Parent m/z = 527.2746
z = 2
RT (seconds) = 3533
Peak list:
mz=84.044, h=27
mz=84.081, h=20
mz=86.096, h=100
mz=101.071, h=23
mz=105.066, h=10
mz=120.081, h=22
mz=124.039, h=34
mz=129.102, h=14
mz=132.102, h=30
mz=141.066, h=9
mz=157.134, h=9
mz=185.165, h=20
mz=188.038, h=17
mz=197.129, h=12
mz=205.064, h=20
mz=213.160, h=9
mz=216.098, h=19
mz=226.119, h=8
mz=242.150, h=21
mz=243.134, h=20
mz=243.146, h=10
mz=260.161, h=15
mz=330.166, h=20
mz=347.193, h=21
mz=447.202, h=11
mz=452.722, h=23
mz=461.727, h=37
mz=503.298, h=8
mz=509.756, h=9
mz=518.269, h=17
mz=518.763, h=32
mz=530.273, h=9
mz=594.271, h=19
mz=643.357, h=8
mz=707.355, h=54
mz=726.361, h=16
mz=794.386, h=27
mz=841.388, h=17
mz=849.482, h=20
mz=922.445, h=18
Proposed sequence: GM(ox)NKFLSQL (confidence 99%)
Calculated monoisotopic mass: 1052.5325 Da | Error: +2.1 ppm | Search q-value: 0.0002 | Protein match: ATP-binding cassette sub-family E member 1 (ABCE1, P61221) | Protein positions: 554-562 | Organism: Homo sapiens | Precursor neutral mass: 1052.535 Da
Fragment annotation: imm. Q-NH3 = 84.044, imm. K-NH3 = 84.081, imm. L/I = 86.096, imm. Q = 101.071, imm. F = 120.081, y(1)+ = 132.102, b(2)-CH4SO+ = 141.066, b(2)+ = 205.064, int(SQ) = 216.098, y(2)-H2O+ = 242.150, y(2)-NH3+ = 243.134, int(NK) = 243.146, y(2)+ = 260.161, y(3)-NH3+ = 330.166, y(3)+ = 347.193, b(4)+ = 447.202, b(8)-H2O++ = 452.722, b(8)++ = 461.727, int(NKFL) = 503.298, precursor-H2O++ = 518.269, precursor-NH3++ = 518.763, b(5)-CH4SO+ = 530.273, b(5)+ = 594.271, b(6)-CH4SO+ = 643.357, b(6)+ = 707.355, b(7)+ = 794.386, y(7)+ = 849.482, b(8)+ = 922.445

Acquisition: In terms of species, the sample is from Homo sapiens. Recorded for this sample: run type: fraction series; strain: SK-N-MC expressing HLA-A*02:01; material: cells; health: Ewing sarcoma; treatment: interferon gamma; dose: 100 IU/mL; time: 24 h; extract: HLA class I peptides (bb7.2 immunoprecipitation); fraction: 6. The spectra come from peptides that were not subjected to protease digestion. Fragmentation: HCD; instrument: Orbitrap Fusion.